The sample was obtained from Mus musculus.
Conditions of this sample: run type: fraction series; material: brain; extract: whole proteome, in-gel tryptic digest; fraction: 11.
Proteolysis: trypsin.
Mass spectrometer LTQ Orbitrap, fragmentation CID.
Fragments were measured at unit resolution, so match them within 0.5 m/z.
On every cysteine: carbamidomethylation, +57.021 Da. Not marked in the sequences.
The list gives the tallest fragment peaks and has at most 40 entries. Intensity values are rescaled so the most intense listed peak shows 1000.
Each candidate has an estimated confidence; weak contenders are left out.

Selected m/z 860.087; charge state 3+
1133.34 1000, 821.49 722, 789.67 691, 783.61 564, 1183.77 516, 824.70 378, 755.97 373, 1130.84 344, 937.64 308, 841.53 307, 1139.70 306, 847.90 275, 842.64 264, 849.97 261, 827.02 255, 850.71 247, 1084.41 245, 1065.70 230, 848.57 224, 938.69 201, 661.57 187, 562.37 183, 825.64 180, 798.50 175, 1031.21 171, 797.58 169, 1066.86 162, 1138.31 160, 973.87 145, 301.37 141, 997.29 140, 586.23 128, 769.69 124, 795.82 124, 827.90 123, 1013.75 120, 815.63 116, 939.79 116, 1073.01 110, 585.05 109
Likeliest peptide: none found
Observed mass: 2577.239 Da